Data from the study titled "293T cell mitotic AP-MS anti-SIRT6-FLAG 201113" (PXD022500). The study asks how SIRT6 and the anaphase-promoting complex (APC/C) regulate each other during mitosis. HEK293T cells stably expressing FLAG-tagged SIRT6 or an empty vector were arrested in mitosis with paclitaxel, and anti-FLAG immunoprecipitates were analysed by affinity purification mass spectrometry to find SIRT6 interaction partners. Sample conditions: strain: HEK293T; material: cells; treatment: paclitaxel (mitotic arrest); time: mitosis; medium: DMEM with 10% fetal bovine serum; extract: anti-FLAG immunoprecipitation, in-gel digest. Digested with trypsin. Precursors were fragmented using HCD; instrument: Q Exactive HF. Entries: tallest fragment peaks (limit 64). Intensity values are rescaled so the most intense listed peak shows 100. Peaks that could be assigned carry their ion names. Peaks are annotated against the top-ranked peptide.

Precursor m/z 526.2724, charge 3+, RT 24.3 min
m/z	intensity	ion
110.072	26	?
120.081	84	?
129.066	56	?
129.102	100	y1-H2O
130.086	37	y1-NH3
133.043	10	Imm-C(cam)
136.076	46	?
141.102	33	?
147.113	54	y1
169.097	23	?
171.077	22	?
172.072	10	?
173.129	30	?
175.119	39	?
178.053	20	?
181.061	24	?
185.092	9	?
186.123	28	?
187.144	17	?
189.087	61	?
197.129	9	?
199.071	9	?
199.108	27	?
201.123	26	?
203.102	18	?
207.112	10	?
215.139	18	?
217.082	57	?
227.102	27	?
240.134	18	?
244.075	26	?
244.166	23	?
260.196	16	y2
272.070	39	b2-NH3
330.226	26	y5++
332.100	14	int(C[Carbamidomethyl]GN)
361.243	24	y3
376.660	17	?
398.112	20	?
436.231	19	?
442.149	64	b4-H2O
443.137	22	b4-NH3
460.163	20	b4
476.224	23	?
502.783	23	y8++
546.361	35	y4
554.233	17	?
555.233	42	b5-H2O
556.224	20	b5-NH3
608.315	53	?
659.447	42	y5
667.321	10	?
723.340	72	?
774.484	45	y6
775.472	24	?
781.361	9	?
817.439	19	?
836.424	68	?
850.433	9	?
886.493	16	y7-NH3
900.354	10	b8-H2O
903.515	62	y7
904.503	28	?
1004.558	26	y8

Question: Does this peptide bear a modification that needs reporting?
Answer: Yes. Mods: carbamidomethylation on C2 and carbamidomethylation on K10.

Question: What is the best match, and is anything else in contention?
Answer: QC[Carbamidomethyl]GNLTEDLK[Carbamidomethyl]TIK - strong, 90%

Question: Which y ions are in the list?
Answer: y1, y2, y3, y4, y5, y6, y7 and y8.

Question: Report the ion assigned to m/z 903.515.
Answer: m/z 903.515, ion y7, the last 7 residues (EDLKTIK), charge 1+.

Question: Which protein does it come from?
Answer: Kinesin-like protein KIF11 (KIF11, P52732), residues 703 to 715.

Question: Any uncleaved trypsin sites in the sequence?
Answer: No.